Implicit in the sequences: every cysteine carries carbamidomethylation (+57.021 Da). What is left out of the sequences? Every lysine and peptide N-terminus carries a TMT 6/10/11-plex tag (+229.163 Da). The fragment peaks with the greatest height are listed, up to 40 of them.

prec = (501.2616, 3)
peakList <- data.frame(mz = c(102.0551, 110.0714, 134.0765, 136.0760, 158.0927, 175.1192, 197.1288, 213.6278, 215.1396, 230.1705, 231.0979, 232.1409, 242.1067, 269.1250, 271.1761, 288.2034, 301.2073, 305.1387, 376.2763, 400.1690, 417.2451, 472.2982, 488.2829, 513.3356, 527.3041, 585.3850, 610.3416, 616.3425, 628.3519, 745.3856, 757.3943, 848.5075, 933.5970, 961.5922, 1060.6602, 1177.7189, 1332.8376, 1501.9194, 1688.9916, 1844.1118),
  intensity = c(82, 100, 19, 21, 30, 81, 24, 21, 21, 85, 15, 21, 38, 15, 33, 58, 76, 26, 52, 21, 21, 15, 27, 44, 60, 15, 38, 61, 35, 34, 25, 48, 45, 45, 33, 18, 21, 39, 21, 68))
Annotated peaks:
175.1192  y1 +R
288.2034  y2 +L
417.2451  y3 +E
488.2829  y4 +A
616.3425  y6 +GA
745.3856  y7 +E
301.2073  b1 +A
527.3041  b3 +PE
628.3519  b4 +T
757.3943  b5 +E
158.0927  y1-NH3
271.1761  y2-NH3
610.3416  b4-H2O
102.0551  imm. E
230.1705  whole tag
First choice: APETEEGAAELR 99%
Elemental formula: C60[13C]4H105N16[15N]O24
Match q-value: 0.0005
Protein: V-set and immunoglobulin domain-containing protein 10-like (VSIG10L, Q86VR7)
Protein positions: 310-321
Protein's organism: Homo sapiens
Order not fixed by the main ion series: P2-E3, G7-A8

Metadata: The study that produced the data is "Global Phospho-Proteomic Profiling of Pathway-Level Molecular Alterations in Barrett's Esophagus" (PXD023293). The sample analysed here came from Homo sapiens. Experimental condition: material: esophageal biopsy; multiplexed: Barrett's esophagus, paired adjacent normal and non-Barrett's control biopsies. The enzyme used for digestion was trypsin. For these measurements the instrument was Q Exactive HF-X. Where isotope peaks gave a fragment's charge, it was converted to its singly charged m/z.